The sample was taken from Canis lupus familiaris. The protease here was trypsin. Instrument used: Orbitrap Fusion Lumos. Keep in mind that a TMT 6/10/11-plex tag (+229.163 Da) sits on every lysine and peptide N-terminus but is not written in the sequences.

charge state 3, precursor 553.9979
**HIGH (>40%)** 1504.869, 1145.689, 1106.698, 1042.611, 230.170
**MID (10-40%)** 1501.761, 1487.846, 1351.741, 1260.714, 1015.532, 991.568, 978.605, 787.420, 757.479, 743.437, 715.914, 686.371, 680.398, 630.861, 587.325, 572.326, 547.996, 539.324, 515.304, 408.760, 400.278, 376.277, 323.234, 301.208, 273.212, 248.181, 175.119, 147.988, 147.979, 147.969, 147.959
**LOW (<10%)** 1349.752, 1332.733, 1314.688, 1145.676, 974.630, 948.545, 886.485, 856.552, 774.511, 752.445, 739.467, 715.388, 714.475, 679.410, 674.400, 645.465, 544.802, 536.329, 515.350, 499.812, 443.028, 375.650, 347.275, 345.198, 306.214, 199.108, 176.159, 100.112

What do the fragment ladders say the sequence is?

Converting the precursor at m/z 553.9979 (3+) to neutral mass gives 1658.972 Da.

Series: y; read from: C-terminus; start: water plus a proton (19.018):
y1 175.119: +156.101 = R
y3 645.465: +470.346 = a gap, perhaps K(+229.16) + L/I
y4 774.511: +129.046 = E
y6 974.630: +200.119 = a gap, perhaps L/I + S, or T + V
y8 1145.689: +171.059 = a gap, perhaps G + N
y9 1260.714: +115.025 = D
The last y ion falls 399.27 short of MH+, which corresponds to a gap, perhaps A + V, or G + L/I, after taking off the terminal +229.16

For the b series, read from the N-terminus and start from a proton (1.007):
b1 301.208: +300.201 = A with the terminal +229.16
b2 400.278: +99.070 = V
b3 515.304: +115.026 = D
b4 572.326: +57.022 = G
b5 686.371: +114.045 = N
b6 787.420: +101.049 = T
b7 886.485: +99.065 = V
b8 1015.532: +129.047 = E
Last b ion to whole peptide (MH+, less water): 626.44 = an unassigned stretch

What the steps support is AVDGNTVE{470.346}R; they leave the rest open.

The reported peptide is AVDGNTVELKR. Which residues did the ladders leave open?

The gap of 470.346 is LK[+229.1629], calculated 470.342.
Calculated mass 1658.972 Da; observed 1658.972 Da.

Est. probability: 0.99
Assignments: y1 at 175.12 | y3 at 645.47 | y3++ at 323.23 | y4 at 774.51 | y6 at 974.63 | y8 at 1145.69 | y9 at 1260.71 | y9++ at 630.86 | y10++ at 680.40 | b1 at 301.21 | b2 at 400.28 | b3 at 515.30 | b4 at 572.33 | b5 at 686.37 | b6 at 787.42 | b7 at 886.49 | b8 at 1015.53 | b10++ at 743.44 | y2-NH3 at 515.35 | y4-NH3 at 757.48 | y5-NH3 at 856.55 | y7-NH3++ at 536.33 | a1 at 273.21 | parent-H2O+++ at 548.00 | intact tag at 230.17